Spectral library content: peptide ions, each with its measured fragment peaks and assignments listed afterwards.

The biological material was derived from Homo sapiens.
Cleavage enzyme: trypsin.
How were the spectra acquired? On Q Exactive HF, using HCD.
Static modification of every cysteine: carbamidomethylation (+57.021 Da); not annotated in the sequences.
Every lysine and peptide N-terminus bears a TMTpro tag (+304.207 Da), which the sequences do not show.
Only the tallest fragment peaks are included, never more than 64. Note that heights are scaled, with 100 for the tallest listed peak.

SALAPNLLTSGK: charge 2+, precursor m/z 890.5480
179.1700 4
212.1029 7 int. PN
230.1705 22
232.1772 5
233.1807 20
305.2146 24 whole tag
325.1874 7 int. PNL
364.2508 4 a1
388.2885 7
390.3039 9
392.2467 26 b1
418.2988 22
435.2895 6 a2
445.2747 4 b2-H2O
451.3206 31 y1
463.2841 41 b2
508.3422 23 y2
531.3834 4
546.3580 10
548.3736 16 a3
576.3686 73 b3
579.3806 7
595.3745 30 y3
617.3942 8
619.4114 8 a4
647.4059 100 b4
692.4656 7
696.4225 38 y4
718.4430 9
809.5072 18 y5
817.5130 7
835.5244 4
858.5020 12 b6
881.5410 4 p-H2O²⁺
882.0404 8 p-NH3²⁺
922.5919 7 y6
943.5967 4 a7
945.5729 9
946.5645 5
963.5825 6
971.5884 12 b7
972.5754 8
973.5536 7
975.5599 4
978.5693 3
1036.6345 4 y7
1049.6635 4
1084.6715 11 b8
1088.6281 5
1116.6720 4
1133.6869 59 y8
1185.7208 6 b9
1204.7252 14 y9
1317.8091 4 y10
1330.7732 4
1388.8496 4 y11
1475.8787 4
1550.9188 4
1601.9357 5
1607.9547 4
1618.9518 22
1619.9519 40
1622.9626 12
1624.9709 23
ID confidence: 99%

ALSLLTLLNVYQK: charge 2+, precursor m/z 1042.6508
179.1700 8
214.9855 8
230.1706 23
232.1771 5
233.1807 35
305.2149 38 whole tag
319.1943 12
348.2568 21 a1
376.2518 81 b1
388.2877 18
390.3036 5
418.2994 20
421.2817 5
443.2915 7
451.3206 100 y1
452.2936 5
461.3412 8 a2
489.3364 57 b2
499.8335 6
510.3300 5
546.3582 27
548.3724 10 a3
558.3575 10 b3-H2O
561.3671 6 y2-H2O
562.3535 17 y2-NH3
564.4045 8
576.3687 66 b3
579.3798 48 y2
625.3304 8
661.4587 16 a4
671.4444 19 b4-H2O
689.4527 76 b4
742.4432 94 y3
760.5261 18
774.5412 8 a5
802.5380 65 b5
841.5106 26 y4
854.5458 6
859.5651 7
885.5754 37 b6-H2O
903.5856 61 b6
908.5031 5
955.5540 41 y5
966.6321 5
988.6744 7 a7
998.6588 43 b7-H2O
1016.6703 30 b7
1033.6516 5 p-H2O²⁺
1034.1448 8 p-NH3²⁺
1068.6401 43 y6
1117.7334 6
1118.7389 12
1129.7551 32 b8
1181.7262 17 y7
1243.7948 27 b9
1282.7711 27 y8
1342.8667 24 b10
1395.8607 10 y9
1539.0015 6
1595.9722 8 y11
1923.1741 17
1924.1658 34
1929.1833 10
1930.1934 16
ID confidence: 99%